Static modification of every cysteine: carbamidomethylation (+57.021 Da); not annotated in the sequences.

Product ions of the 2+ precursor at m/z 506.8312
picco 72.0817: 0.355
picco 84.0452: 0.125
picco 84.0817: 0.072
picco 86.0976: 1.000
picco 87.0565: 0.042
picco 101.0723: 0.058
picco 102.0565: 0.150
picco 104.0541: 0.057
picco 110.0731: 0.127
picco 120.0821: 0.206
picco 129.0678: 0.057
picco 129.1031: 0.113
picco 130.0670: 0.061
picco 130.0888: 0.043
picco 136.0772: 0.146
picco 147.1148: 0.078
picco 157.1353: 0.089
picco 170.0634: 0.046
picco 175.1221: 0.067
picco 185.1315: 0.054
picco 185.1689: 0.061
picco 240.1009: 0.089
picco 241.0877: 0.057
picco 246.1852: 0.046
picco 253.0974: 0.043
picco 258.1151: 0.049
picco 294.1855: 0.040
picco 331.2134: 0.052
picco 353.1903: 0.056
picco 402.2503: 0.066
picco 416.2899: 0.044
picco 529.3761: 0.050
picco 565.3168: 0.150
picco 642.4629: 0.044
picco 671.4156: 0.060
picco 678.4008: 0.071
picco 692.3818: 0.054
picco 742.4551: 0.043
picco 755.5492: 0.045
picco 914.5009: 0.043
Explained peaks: 86.0976 imm. L/I; 72.0817 imm. V; 102.0565 a1; 84.0452 imm. E-18; 129.1031 y1-18; 157.1353 int LA-28; 240.1009 b2-18; 147.1148 y1; 84.0817 imm. K-17; 101.0723 imm. Q; 241.0877 b2-17; 353.1903 b3-18; 185.1315 int LA; 529.3761 y5; 258.1151 b2; 246.1852 y2; 755.5492 y7; 416.2899 y4; 642.4629 y6; 130.0888 y1-17
Top hit: EQLLLAVVK
Reliability: 95%
Modifications: none | Elemental formula: C47H85N11O13 | Monoisotopic mass: 1011.6328 Da | Explained intensity: 64% | From protein: Annexin A5 (ANXA5, P08758) | Protein's organism: Homo sapiens

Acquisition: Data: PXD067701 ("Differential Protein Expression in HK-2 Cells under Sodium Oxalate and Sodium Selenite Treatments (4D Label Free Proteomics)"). Sample origin: Homo sapiens. Recorded for this sample: strain: HK-2; material: cells; treatment: sodium oxalate. Cleavage enzyme: trypsin. Instrument: Q Exactive, HCD.